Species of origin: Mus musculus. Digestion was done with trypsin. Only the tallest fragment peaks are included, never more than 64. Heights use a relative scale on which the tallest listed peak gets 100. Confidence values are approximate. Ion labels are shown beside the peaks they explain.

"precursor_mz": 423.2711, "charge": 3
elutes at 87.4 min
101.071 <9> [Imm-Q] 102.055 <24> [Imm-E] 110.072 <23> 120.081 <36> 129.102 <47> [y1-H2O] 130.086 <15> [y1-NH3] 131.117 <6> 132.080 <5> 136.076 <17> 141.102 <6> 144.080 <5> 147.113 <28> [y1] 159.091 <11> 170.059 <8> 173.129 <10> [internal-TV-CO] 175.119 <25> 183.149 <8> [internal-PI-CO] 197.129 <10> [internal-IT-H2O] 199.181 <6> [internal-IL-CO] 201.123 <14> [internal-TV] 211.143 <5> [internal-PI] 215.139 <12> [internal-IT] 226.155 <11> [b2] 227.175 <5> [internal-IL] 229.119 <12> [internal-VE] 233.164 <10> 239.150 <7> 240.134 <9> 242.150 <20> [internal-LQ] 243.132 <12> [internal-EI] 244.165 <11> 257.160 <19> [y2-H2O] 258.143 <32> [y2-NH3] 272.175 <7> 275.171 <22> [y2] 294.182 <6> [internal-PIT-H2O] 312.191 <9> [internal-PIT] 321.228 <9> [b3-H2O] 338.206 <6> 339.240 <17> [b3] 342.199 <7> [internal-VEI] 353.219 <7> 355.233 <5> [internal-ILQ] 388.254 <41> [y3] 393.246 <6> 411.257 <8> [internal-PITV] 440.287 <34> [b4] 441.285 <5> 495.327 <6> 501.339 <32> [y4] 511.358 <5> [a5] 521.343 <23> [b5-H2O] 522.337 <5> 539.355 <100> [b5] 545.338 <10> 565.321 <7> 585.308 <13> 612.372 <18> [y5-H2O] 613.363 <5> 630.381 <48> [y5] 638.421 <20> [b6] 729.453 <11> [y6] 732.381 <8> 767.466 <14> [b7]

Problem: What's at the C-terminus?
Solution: K = lysine.

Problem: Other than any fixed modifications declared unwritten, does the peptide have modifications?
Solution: The answer is no.

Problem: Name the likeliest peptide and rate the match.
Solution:
  KPITVVEILQK 99%

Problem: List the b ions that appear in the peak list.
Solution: b2, b3, b4, b5, b6 and b7.

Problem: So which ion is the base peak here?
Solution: For m/z 539.355, the assignment is b5: the first 5 residues (KPITV), charge 1+.

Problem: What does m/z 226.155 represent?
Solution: The annotation at m/z 226.155 is b2, which stands for the first 2 residues (KP), charge 1+.